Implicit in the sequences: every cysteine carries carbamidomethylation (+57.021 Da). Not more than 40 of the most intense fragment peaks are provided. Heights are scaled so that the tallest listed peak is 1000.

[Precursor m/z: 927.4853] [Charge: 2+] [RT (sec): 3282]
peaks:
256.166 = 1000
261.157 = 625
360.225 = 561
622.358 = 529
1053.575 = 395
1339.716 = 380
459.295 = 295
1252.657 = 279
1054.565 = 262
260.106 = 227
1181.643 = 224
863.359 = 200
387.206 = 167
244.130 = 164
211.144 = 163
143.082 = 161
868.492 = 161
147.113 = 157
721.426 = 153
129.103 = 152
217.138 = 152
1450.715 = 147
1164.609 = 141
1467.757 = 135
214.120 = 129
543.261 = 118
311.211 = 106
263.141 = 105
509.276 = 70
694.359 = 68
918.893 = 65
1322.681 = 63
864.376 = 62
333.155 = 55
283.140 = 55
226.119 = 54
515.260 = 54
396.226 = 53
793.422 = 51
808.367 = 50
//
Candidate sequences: {"AALMQSAQGQFVYVVNK": "firm"}
Mods: none
Chemical formula: C83H132N22O24S
Calculated mass: 1852.9506 Da
Share of listed intensity explained: 80%
Bond coverage: 14 of 16
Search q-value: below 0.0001
Organism: Brucella abortus
Fragment matches:
- 129.103: y1-H2O
- 143.082: b2
- 147.113: y1
- 214.120: internal VN
- 244.130: y2-NH3
- 256.166: b3
- 260.106: internal MQ
- 261.157: y2
- 263.141: internal VY
- 333.155: internal GQF
- 360.225: y3
- 387.206: b4
- 459.295: y4
- 509.276: internal FVYV
- 515.260: b5
- 622.358: y5
- 721.426: y6
- 868.492: y7
- 1053.575: y9
- 1164.609: y10-NH3
- 1181.643: y10
- 1252.657: y11
- 1322.681: y12-NH3
- 1339.716: y12
- 1467.757: y13

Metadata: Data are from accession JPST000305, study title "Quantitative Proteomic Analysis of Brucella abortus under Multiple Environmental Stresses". The sample was taken from Brucella abortus. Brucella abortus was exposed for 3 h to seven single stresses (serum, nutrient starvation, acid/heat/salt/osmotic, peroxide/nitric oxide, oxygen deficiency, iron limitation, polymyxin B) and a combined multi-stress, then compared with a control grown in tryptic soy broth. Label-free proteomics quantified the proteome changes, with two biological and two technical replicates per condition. The sample: strain: 104-M; material: cells. The proteins underwent trypsin digestion. These spectra were measured on Q Exactive.